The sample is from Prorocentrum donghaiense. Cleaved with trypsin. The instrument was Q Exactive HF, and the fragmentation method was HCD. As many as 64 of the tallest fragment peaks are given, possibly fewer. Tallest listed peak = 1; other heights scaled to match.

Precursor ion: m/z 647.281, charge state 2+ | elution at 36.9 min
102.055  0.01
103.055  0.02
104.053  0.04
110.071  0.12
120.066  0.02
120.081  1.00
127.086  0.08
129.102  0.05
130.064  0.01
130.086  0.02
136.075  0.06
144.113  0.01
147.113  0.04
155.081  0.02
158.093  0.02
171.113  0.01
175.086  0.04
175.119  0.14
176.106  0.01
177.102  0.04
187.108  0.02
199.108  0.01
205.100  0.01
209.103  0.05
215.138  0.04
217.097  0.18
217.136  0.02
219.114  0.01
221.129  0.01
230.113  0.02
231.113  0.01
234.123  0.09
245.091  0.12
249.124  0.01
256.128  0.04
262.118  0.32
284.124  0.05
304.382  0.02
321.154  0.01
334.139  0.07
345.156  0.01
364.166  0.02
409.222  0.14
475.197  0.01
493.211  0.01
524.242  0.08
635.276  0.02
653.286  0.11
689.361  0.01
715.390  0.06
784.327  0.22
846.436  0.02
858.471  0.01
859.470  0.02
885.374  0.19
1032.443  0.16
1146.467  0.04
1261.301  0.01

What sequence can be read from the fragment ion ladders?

The precursor ion (m/z 647.281, charge 2+) has a neutral mass of 1292.547 Da.

y ladder, starting at 19.018 for water plus a proton, read from the C-terminus:
y1 175.119: +156.101 = R
y3 409.222: +234.103 = a gap that may be A + Y, or F + S, or H + P (this step gives no order)
y4 524.242: +115.020 = D
y5 653.286: +129.044 = E
y6 784.327: +131.041 = M
y7 885.374: +101.047 = T
y8 1032.443: +147.069 = F
What remains between the final y ion and the whole peptide (MH+)? 261.11 = a gap that may be F + N (this step gives no order)

Reading, N- to C-terminus: {261.11}FTMED{234.103}R (unresolved stretches are given as masses).

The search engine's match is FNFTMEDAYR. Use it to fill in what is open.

FN weighs 261.111, for the gap of 261.11.
AY weighs 234.100, for the gap of 234.103.
Total: 1292.550 Da calculated, 1292.547 Da from the precursor.

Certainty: 99%
Annotated peaks: [(120.081, "imm(F)"), (262.118, "b2"), (784.327, "y6"), (885.374, "y7"), (1032.443, "y8"), (409.222, "y3"), (175.119, "y1"), (245.091, "b2-NH3"), (653.286, "y5"), (234.123, "a2"), (524.242, "y4"), (136.075, "imm(Y)"), (104.053, "imm(M)"), (635.276, "y5-H2O"), (158.093, "y1-NH3"), (249.124, "internal FT"), (102.055, "imm(E)"), (221.129, "internal FT-CO"), (321.154, "y2-NH3"), (231.113, "internal FT-H2O"), (493.211, "b4-NH3")]